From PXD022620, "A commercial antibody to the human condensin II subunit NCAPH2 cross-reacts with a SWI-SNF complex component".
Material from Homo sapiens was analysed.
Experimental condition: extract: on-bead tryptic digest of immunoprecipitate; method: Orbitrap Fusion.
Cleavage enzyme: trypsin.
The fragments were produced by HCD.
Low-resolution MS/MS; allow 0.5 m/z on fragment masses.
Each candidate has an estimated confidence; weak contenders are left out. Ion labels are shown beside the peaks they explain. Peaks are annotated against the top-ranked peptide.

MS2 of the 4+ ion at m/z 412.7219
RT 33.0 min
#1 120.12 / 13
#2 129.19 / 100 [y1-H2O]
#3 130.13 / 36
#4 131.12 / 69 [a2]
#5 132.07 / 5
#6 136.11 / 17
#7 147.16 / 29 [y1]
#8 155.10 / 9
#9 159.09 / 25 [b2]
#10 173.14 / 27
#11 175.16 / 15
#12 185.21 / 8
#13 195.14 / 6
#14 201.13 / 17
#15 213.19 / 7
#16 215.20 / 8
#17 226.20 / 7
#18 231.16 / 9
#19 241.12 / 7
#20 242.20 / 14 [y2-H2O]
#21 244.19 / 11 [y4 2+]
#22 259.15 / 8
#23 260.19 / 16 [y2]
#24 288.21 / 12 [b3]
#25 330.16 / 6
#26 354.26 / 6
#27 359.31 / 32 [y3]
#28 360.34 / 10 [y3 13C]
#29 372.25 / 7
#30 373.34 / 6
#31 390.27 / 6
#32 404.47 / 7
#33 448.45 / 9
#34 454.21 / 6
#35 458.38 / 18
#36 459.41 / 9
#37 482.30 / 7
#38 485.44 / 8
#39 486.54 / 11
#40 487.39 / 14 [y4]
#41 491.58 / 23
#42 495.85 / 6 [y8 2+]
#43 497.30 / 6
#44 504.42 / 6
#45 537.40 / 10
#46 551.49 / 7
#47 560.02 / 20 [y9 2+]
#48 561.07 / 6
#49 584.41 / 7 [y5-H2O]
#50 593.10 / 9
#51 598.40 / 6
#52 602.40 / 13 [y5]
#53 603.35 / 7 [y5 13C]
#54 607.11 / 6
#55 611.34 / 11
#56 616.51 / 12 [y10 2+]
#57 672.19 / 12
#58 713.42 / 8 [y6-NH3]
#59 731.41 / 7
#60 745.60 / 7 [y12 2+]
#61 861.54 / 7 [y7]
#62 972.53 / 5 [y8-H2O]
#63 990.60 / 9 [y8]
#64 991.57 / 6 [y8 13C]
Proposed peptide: SAEELKEMQDKVIK (firm)
Modifications: none | Molecular formula: C70H122N18O25S | Precursor error: +2.2 ppm | Backbone bonds with an ion: 11 of 13 | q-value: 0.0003 | Organism: Homo sapiens | Precursor neutral mass: 1646.858 Da